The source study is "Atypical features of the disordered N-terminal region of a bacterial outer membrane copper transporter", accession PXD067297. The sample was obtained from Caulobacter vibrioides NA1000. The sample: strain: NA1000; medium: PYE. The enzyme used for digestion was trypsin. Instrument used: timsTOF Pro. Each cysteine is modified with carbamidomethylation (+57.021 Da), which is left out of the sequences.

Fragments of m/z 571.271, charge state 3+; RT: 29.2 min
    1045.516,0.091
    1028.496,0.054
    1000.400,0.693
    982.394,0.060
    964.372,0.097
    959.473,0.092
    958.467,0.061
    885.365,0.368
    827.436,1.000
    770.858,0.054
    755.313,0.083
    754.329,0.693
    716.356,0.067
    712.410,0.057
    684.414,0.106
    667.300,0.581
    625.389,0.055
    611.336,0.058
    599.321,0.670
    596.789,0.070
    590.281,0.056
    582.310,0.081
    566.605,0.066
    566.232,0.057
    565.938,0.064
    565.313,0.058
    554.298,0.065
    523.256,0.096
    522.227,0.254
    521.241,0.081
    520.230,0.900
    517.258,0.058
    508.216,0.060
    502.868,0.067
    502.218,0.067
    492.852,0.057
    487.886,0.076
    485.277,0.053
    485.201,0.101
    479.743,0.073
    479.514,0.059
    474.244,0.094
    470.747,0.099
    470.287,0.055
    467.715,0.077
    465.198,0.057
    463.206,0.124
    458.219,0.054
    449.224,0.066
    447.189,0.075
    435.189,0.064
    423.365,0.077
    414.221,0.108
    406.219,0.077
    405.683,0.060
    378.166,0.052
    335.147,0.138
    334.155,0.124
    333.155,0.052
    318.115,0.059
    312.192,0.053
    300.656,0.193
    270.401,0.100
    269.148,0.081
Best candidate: LRNNTLDMSFGQCR - almost certain
Share of listed intensity explained: 67%
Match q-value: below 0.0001
Species: Caulobacter vibrioides
Observed mass: 1710.791 Da
Order not shown by the fragments: L1-T5, C13-R14
Interpreted peaks: 333.155 int FGQ, 334.155 y5^2, 335.147 y2, 414.221 b7^2, 447.189 int LDMS, 463.206 y3, 479.743 b8^2, 502.218 y4-H2O, 520.230 y4, 523.256 b9^2, 582.310 b5-NH3, 596.789 b10^2, 599.321 b5, 667.300 y5, 684.414 a6, 712.410 b6, 754.329 y6, 827.436 b7, 885.365 y7, 958.467 b8, 982.394 y8-H2O, 1000.400 y8, 1028.496 b9-NH3, 1045.516 b9